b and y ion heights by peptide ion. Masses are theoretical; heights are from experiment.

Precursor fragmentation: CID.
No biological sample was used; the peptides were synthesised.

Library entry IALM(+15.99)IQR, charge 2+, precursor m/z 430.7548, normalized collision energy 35
[175.1190 24] (y1)
[185.1284 36] (b2)
[282.1521 3] (y4^2)
[298.2125 10] (b3)
[303.1775 18] (y2)
[338.6942 100] (y5^2)
[374.2127 17] (y6^2)
[416.2616 40] (y3)
[445.2479 10] (b4)
[558.3320 10] (b5)
[563.2970 36] (y4)
[676.3810 82] (y5)
[686.3906 13] (b6)
[747.4182 27] (y6)

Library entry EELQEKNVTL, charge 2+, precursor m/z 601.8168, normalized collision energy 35
[233.1496 58] (y2)
[259.0925 9] (b2)
[332.2180 2] (y3)
[372.1765 7] (b3)
[416.2322 4] (y7^2)
[436.2114 1] (b7^2)
[446.2609 3] (y4)
[472.7742 11] (y8^2)
[485.7456 12] (b8^2)
[500.2351 9] (b4)
[536.2695 100] (b9^2)
[574.3559 32] (y5)
[629.2777 14] (b5)
[703.3985 32] (y6)
[757.3727 3] (b6)
[831.4570 16] (y7)
[871.4156 4] (b7)
[944.5411 15] (y8)
[970.4840 76] (b8)
[1071.5317 8] (b9)

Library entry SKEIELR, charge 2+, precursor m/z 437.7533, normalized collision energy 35
[175.1190 5] (y1)
[216.1343 27] (b2)
[288.2030 33] (y2)
[345.1768 16] (b3)
[394.2372 11] (y6^2)
[417.2456 17] (y3)
[458.2609 5] (b4)
[530.3297 42] (y4)
[587.3035 12] (b5)
[659.3723 100] (y5)
[700.3876 2] (b6)

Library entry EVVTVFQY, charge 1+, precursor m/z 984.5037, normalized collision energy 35
[310.1397 6] (y2)
[328.1867 6] (b3)
[429.2344 15] (b4)
[457.2082 27] (y3)
[528.3028 47] (b5)
[556.2766 9] (y4)
[657.3243 100] (y5)
[675.3712 43] (b6)
[756.3926 19] (y6)
[803.4298 63] (b7)

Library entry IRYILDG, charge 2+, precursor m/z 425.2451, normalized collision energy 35
[191.0663 28] (y2)
[270.1924 7] (b2)
[304.1503 10] (y3)
[330.2156 5] (b5^2)
[387.7291 100] (b6^2)
[417.2344 5] (y4)
[546.3398 26] (b4)
[580.2977 4] (y5)
[659.4239 57] (b5)
[774.4509 3] (b6)

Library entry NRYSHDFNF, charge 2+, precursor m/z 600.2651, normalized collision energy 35
[271.1513 3] (b2)
[280.1292 10] (y2)
[329.6564 2] (b5^2)
[387.1699 30] (b6^2)
[427.1976 6] (y3)
[434.2146 3] (b3)
[460.7041 28] (b7^2)
[517.7256 100] (b8^2)
[521.2466 8] (b4)
[542.2245 5] (y4)
[658.3056 22] (b5)
[679.2834 5] (y5)
[766.3155 2] (y6)
[773.3325 24] (b6)
[920.4009 23] (b7)
[929.3788 3] (y7)

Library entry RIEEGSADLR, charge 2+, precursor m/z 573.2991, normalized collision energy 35
[175.1190 4] (y1)
[270.1924 1] (b2)
[288.2030 80] (y2)
[399.2350 3] (b3)
[528.2776 4] (b4)
[618.3206 3] (y6)
[747.3632 2] (y7)
[858.3952 100] (b8)
[971.4792 2] (b9)
[989.4898 2] (y9)

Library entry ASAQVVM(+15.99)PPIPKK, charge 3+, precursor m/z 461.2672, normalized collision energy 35
[147.1128 1] (y1)
[159.0764 10] (b2)
[230.1135 6] (b3)
[243.1759 1] (y4^2)
[340.2287 19] (y6^2)
[358.1721 13] (b4)
[372.2605 6] (y3)
[413.7464 14] (y7^2)
[512.8148 64] (y9^2)
[556.3090 4] (b6)
[576.8441 78] (y10^2)
[582.3973 3] (y5)
[612.3627 100] (y11^2)
[655.8787 18] (y12^2)
[679.4501 43] (y6)
[703.3444 3] (b7)
[826.4855 1] (y7)

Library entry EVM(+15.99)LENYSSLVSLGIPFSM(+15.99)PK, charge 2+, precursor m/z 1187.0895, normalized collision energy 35
[391.2010 2] (y3)
[478.2330 5] (y4)
[546.7916 2] (y10^2)
[618.2803 3] (b5)
[625.3014 2] (y5)
[652.8678 3] (y12^2)
[696.3838 1] (y13^2)
[722.3542 100] (y6)
[732.3232 1] (b6)
[739.8998 5] (y14^2)
[821.4315 2] (y15^2)
[835.4382 10] (y7)
[878.4529 7] (y16^2)
[892.4597 69] (y8)
[895.3866 8] (b7)
[982.4186 8] (b8)
[999.5162 72] (y18^2)
[1005.5438 17] (y9)
[1069.4507 5] (b9)
[1073.0339 2] (y19^2)
[1092.5758 66] (y10)
[1122.5681 5] (y20^2)
[1281.6031 31] (b11)
[1304.7283 8] (y12)
[1368.6351 6] (b12)
[1391.7603 9] (y13)
[1478.7924 10] (y14)
[1481.7192 23] (b13)
[1538.7407 12] (b14)
[1641.8557 6] (y15)
[1651.8247 45] (b15)
[1755.8986 5] (y16)
[1895.9459 1] (b17)
[1982.9779 2] (b18)

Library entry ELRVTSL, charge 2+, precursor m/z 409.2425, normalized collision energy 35
[132.1019 25] (y1)
[219.1339 66] (y2)
[243.1339 26] (b2)
[300.1792 4] (b5^2)
[320.1816 17] (y3)
[343.6952 27] (b6^2)
[344.7213 8] (y6^2)
[399.2350 33] (b3)
[419.2500 8] (y4)
[498.3035 28] (b4)
[575.3511 73] (y5)
[599.3511 100] (b5)
[686.3832 83] (b6)
[688.4352 3] (y6)

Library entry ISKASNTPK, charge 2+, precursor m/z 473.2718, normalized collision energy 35
[147.1128 3] (y1)
[201.1234 6] (b2)
[244.1656 13] (y2)
[329.2183 7] (b3)
[345.2133 4] (y3)
[373.2138 94] (y7^2)
[400.2554 16] (b4)
[416.7298 100] (y8^2)
[459.2562 11] (y4)
[487.2875 9] (b5)
[546.2882 28] (y5)
[601.3304 3] (b6)
[617.3253 91] (y6)
[702.3781 8] (b7)
[745.4203 23] (y7)
[799.4308 3] (b8)
[832.4523 13] (y8)

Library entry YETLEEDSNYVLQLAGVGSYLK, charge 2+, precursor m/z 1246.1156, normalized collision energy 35
[423.2602 2] (y3)
[510.2922 7] (y4)
[567.3137 64] (y5)
[636.2875 3] (b5)
[666.3821 15] (y6)
[705.9032 4] (y13^2)
[723.4036 69] (y7)
[762.9247 2] (y14^2)
[765.3301 5] (b6)
[794.4407 63] (y8)
[863.9542 3] (y16^2)
[880.3571 9] (b7)
[907.5247 62] (y9)
[928.4755 2] (y17^2)
[967.3891 6] (b8)
[992.9968 2] (y18^2)
[1035.5834 58] (y10)
[1049.5388 3] (y19^2)
[1081.4320 10] (b9)
[1100.0626 6] (y20^2)
[1148.6674 100] (y11)
[1164.5839 6] (y21^2)
[1343.5637 24] (b11)
[1410.7991 22] (y13)
[1456.6478 23] (b12)
[1524.8420 13] (y14)
[1584.7064 18] (b13)
[1611.8740 15] (y15)
[1697.7905 17] (b14)
[1726.9010 11] (y16)
[1768.8276 25] (b15)
[1825.8490 6] (b16)
[1855.9436 12] (y17)
[1924.9175 35] (b17)
[1981.9390 4] (b18)
[1984.9862 6] (y18)

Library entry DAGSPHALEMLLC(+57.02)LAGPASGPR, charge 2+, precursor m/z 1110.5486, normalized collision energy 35
[329.1932 3] (y3)
[416.2252 6] (y4)
[428.1776 2] (b5)
[487.2623 3] (y5)
[565.2365 7] (b6)
[584.3151 36] (y6)
[606.3319 2] (y12^2)
[618.3081 6] (b12^2)
[636.2736 17] (b7)
[641.3365 100] (y7)
[698.3234 1] (b13^2)
[712.3737 55] (y8)
[736.3734 1] (y14^2)
[749.3577 26] (b8)
[792.9155 5] (y15^2)
[818.8947 2] (b16^2)
[825.4577 34] (y9)
[828.4340 2] (y16^2)
[867.4211 2] (b17^2)
[878.4003 29] (b9)
[896.9635 7] (y17^2)
[945.4899 52] (y18^2)
[946.4557 15] (b19^2)
[974.9664 6] (b20^2)
[985.4884 84] (y10)
[989.0059 5] (y19^2)
[1009.4407 29] (b10)
[1017.5166 13] (y20^2)
[1023.4928 3] (b21^2)
[1053.0352 60] (y21^2)
[1098.5724 46] (y11)
[1122.5248 26] (b11)
[1211.6565 37] (y12)
[1235.6089 44] (b12)
[1342.6970 50] (y13)
[1395.6395 19] (b13)
[1471.7396 48] (y14)
[1508.7236 23] (b14)
[1579.7607 51] (b15)
[1584.8236 35] (y15)
[1636.7822 18] (b16)
[1655.8607 26] (y16)
[1792.9197 4] (y17)
[1804.8721 3] (b18)
[1889.9724 2] (y18)
[1891.9041 5] (b19)
[1948.9255 2] (b20)

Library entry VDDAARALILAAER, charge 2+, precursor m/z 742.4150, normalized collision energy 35
[375.1987 1] (y3)
[446.2358 3] (y4)
[519.8007 4] (b10^2)
[542.3353 3] (y10^2)
[559.3198 7] (y5)
[577.8538 81] (y11^2)
[628.3049 3] (b6)
[635.3673 100] (y12^2)
[672.4039 6] (y6)
[692.8808 2] (y13^2)
[699.3420 3] (b7)
[785.4880 7] (y7)
[812.4261 3] (b8)
[856.5251 14] (y8)
[925.5101 5] (b9)
[1038.5942 5] (b10)
[1109.6313 5] (b11)
[1180.6685 4] (b12)
[1309.7111 11] (b13)